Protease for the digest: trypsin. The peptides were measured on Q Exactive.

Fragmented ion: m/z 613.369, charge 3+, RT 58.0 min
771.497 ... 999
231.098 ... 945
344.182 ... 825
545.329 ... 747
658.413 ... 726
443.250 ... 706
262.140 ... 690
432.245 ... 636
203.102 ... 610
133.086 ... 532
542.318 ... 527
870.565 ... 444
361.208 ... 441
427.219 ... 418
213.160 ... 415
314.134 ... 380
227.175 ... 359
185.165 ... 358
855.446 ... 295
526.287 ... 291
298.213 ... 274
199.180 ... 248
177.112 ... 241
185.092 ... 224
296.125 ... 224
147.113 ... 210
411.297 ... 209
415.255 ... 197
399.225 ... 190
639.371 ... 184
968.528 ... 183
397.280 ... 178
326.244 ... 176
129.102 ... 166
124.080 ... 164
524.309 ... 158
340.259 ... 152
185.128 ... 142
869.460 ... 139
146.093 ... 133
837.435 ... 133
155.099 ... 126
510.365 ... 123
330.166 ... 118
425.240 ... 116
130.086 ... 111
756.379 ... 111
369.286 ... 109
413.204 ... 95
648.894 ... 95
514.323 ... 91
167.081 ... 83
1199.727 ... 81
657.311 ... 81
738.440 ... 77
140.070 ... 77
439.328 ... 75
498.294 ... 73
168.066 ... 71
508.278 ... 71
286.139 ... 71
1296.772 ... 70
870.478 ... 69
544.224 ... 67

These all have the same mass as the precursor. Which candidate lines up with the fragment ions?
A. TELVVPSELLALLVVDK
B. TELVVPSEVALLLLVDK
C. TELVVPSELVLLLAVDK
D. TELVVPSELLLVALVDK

Option C: TELVVPSELVLLLAVDK.

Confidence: near certain
Matched peaks:
y7	771.497
b2	231.098
b3	344.182
y5	545.329
y6	658.413
b4	443.250
y2	262.140
y4	432.245
a2	203.102
b5	542.318
y8	870.565
y3	361.208
internal-PSEL	427.219
internal-LV	213.160
internal-PSE	314.134
internal-LL	227.175
internal-LV-CO	185.165
b8	855.446
internal-PSELV	526.287
internal-LLA	298.213
internal-LL-CO	199.180
internal-PS	185.092
internal-PSE-H2O	296.125
y1	147.113
internal-LLLA	411.297
a4	415.255
internal-LAVD	399.225
b6	639.371
b9	968.528
internal-LLAV	397.280
internal-LVL	326.244
y1-H2O	129.102
b5-H2O	524.309
internal-LLL	340.259
internal-LA	185.128
b8-H2O	837.435
internal-SEL	330.166
b4-H2O	425.240
y1-NH3	130.086
internal-VPSE	413.204
y12 2+	648.894
a5	514.323
internal-PS-H2O	167.081
y11	1199.727
internal-LVLL	439.328
internal-AVD	286.139
y12	1296.772